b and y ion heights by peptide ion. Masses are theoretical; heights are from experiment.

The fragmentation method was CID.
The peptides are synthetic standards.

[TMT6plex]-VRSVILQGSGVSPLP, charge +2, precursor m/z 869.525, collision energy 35
811.993; 10000 = b14²⁺ | 706.925; 3799 = b12²⁺ | 1412.842; 1400 = b12 | 663.409; 1200 = b11²⁺ | 755.451; 1200 = b13²⁺ | 1325.810; 1200 = b11 | 613.875; 1000 = b10²⁺ | 1025.667; 800 = b7 | 784.524; 600 = b5 | 841.441; 500 = y9
897.608; 500 = b6 | 413.239; 300 = y4 | 1169.720; 300 = b9 | 326.207; 200 = y3 | 585.364; 200 = b9²⁺ | 671.440; 200 = b4 | 1082.688; 200 = b8 | 1226.742; 200 = b10 | 713.383; 100 = y8 | 954.525; 100 = y10

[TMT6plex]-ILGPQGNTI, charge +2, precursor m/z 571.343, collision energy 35
456.338; 10000 = b2 | 686.347; 7855 = y7 | 738.471; 6430 = b5 | 799.431; 6430 = y8 | 909.536; 6430 = b7 | 343.254; 5715 = b1 | 233.150; 2143 = y2 | 513.360; 2143 = b3 | 404.214; 1429 = y4 | 629.325; 1429 = y6
795.493; 1429 = b6 | 532.273; 714 = y5 | 1010.583; 714 = b8

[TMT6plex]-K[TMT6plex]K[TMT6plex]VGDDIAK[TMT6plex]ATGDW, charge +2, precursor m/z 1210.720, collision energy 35
1108.675; 10000 = b13²⁺ | 1330.830; 2000 = b6 | 936.608; 1600 = b9²⁺ | 1090.609; 1400 = y8 | 972.127; 1000 = b10²⁺ | 1215.803; 900 = b5 | 944.686; 600 = b2 | 1022.650; 600 = b11²⁺ | 1043.754; 500 = b3 | 906.488; 400 = y6
977.525; 400 = y7 | 1051.161; 400 = b12²⁺ | 587.428; 300 = b1 | 1100.776; 300 = b4 | 1377.685; 300 = y11 | 1514.951; 300 = b8 | 1443.914; 200 = b7 | 1476.753; 200 = y12 | 757.979; 100 = b8²⁺ | 1834.011; 100 = y13

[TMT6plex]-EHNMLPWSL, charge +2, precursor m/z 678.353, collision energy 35
854.439; 10000 = b5 | 502.266; 4700 = y4 | 612.805; 2200 = b8²⁺ | 569.289; 1500 = b7²⁺ | 371.181; 900 = b4²⁺ | 741.355; 900 = b4 | 427.723; 700 = b5²⁺ | 476.250; 700 = b6²⁺ | 615.350; 600 = y5 | 496.272; 200 = b2
610.315; 200 = b3 | 405.213; 100 = y3

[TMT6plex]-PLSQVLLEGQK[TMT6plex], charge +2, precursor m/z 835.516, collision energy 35
561.356; 10000 = y3 | 754.466; 7900 = b5 | 916.567; 7900 = y6 | 1109.677; 7700 = b8 | 867.550; 7300 = b6 | 803.482; 7202 = y5 | 655.398; 6401 = b4 | 690.398; 5698 = y4 | 980.634; 5400 = b7 | 1230.725; 4500 = y9
1015.635; 4299 = y7 | 376.276; 3101 = y1 | 440.307; 2900 = b2 | 527.339; 2400 = b3 | 1143.693; 2300 = y8 | 1294.757; 1600 = b10 | 672.408; 1100 = y10²⁺ | 504.334; 900 = y2 | 1166.698; 900 = b9 | 1343.810; 700 = y10
327.223; 100 = b1 | 458.787; 100 = y6²⁺

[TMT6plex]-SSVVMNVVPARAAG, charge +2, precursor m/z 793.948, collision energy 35
1045.591; 10000 = b8 | 542.305; 7798 = y6 | 946.523; 7598 = b7 | 1084.593; 6299 = y11 | 985.525; 6099 = y10 | 602.371; 5298 = b4 | 685.395; 5200 = b11²⁺ | 847.455; 5000 = b6 | 503.303; 4600 = b3 | 641.373; 3899 = y7
854.484; 3701 = y9 | 733.412; 3101 = b5 | 756.432; 3000 = b13²⁺ | 404.234; 2500 = b2 | 1270.694; 2200 = y13 | 740.441; 1801 = y8 | 720.913; 1700 = b12²⁺ | 1183.662; 1600 = y12 | 317.202; 1100 = b1 | 374.215; 400 = y4
445.252; 400 = y5 | 1213.681; 200 = b10 | 592.334; 100 = y12²⁺

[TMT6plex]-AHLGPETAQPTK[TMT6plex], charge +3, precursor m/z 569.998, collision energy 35
503.780; 10000 = b8²⁺ | 574.376; 9692 = y3 | 376.276; 3979 = y1 | 417.737; 3979 = b6²⁺ | 468.261; 3367 = b7²⁺ | 702.435; 3164 = y4 | 608.372; 3062 = b4 | 551.350; 2959 = b3 | 287.692; 2551 = y3²⁺ | 438.266; 2551 = b2
477.323; 2347 = y2 | 1006.552; 1428 = b8 | 834.467; 1224 = b6 | 1134.610; 1224 = b9 | 773.472; 919 = y5 | 616.335; 612 = b10²⁺ | 666.859; 510 = b11²⁺ | 301.207; 408 = b1 | 874.520; 408 = y6 | 239.165; 306 = y2²⁺
351.721; 306 = y4²⁺ | 437.763; 306 = y6²⁺ | 550.811; 306 = y8²⁺ | 635.864; 306 = y10²⁺ | 304.690; 204 = b4²⁺ | 353.216; 204 = b5²⁺ | 704.393; 204 = y11²⁺ | 935.515; 204 = b7

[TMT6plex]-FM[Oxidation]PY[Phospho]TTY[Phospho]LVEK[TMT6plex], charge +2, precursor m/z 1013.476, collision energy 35
1502.678; 10000 = y9 | 524.274; 9600 = b2 | 377.239; 6802 = b1 | 376.276; 3301 = y1 | 1405.625; 3000 = y8 | 1650.677; 2500 = b10 | 505.318; 2400 = y2 | 717.471; 1899 = y4 | 1649.714; 1801 = y10 | 604.387; 1600 = y3
1422.566; 1400 = b8 | 960.500; 1100 = y5 | 1162.596; 1100 = y7 | 1521.634; 1100 = b9 | 864.356; 700 = b4 | 1061.548; 600 = y6 | 1309.481; 400 = b7 | 751.843; 300 = y9²⁺ | 825.360; 300 = y10²⁺ | 1066.452; 300 = b6